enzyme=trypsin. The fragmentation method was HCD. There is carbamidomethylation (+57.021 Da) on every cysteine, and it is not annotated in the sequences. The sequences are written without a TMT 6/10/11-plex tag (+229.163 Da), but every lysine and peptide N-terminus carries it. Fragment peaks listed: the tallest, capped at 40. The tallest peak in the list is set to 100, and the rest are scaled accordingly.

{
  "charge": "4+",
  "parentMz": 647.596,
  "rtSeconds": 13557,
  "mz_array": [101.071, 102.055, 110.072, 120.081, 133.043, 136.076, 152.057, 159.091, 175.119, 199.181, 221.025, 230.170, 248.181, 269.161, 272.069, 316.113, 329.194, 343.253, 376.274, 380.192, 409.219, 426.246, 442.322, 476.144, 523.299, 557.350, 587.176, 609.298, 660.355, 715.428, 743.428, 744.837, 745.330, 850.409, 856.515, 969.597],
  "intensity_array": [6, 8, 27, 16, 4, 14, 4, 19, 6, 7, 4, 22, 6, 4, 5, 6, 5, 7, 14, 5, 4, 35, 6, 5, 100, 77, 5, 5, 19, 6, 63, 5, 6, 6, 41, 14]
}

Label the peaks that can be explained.
101.071 (immonium Q); 102.055 (immonium E); 110.072 (immonium H); 133.043 (immonium C(cam)); 159.091 (immonium W); 175.119 (y1); 230.170 (tag ion); 316.113 (int(AED)); 329.194 (y3); 343.253 (b1); 380.192 (int(IEH)); 409.219 (y4-NH3); 426.246 (y4); 442.322 (b2); 476.144 (int(CAED)); 523.299 (y5); 557.350 (b3); 609.298 (y11++); 660.355 (y6); 743.428 (b4); 744.837 (y13-NH3++); 856.515 (b5); 969.597 (b6)

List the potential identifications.
1. LVDWIILQCAEDIEHPPPGR, probability 0.99

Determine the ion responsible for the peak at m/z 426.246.
mz=426.246; ion=y4; description=the last 4 residues (PPGR), charge 1+